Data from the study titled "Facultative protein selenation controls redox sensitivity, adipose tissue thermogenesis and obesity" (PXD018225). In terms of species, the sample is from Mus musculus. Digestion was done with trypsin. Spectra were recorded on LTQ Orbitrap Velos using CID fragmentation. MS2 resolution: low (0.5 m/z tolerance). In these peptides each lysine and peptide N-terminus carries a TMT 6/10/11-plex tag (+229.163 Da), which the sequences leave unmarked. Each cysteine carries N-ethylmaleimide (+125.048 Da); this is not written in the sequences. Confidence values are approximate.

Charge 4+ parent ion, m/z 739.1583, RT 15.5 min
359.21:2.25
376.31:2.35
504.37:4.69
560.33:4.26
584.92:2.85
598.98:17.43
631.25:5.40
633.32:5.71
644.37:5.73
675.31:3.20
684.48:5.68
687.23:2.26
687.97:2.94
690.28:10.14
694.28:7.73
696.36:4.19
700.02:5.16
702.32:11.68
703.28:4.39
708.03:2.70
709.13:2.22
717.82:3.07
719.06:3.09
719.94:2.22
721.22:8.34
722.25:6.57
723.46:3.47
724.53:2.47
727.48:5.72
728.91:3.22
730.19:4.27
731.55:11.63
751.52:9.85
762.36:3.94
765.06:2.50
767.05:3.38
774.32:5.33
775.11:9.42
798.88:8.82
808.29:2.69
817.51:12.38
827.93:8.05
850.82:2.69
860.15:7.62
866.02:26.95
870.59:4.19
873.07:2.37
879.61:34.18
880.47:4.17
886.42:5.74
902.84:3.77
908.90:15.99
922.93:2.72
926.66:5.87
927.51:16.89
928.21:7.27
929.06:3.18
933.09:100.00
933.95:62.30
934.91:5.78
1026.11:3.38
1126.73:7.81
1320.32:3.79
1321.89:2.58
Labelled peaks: 376.31 is y1 | 504.37 is y2 | 560.33 is b3 | 598.98 is b10++ | 631.25 is b4 | 633.32 is y3 | 690.28 is y15+++ | 702.32 is b5 | 703.28 is b5 isotope | 731.55 is b18+++ | 751.52 is y17+++ | 762.36 is y4 | 775.11 is y18+++ | 798.88 is y19+++ | 817.51 is b20+++ | 827.93 is y20+++ | 866.02 is y21+++ | 879.61 is y12++ | 886.42 is b7 | 908.90 is b17-H2O++ | 1126.73 is y17++
Suggested sequence: ENSAAPSPGRPQSASPAKEEQK
Confidence: very strong
Modifications: only the fixed ones | Molecular formula: C117[13C]12H212N33[15N]3O42 | Theoretical neutral mass: 2952.5873 Da | Precursor error: +5.7 ppm | Matched intensity: 39% | Backbone bonds with an ion: 11 of 21 | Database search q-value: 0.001 | Protein: Paralemmin-1 (Palm, Q9Z0P4) | Residues: 110-131 | Residues whose order the peaks leave open: P6-S7, P8-R10, P11-K18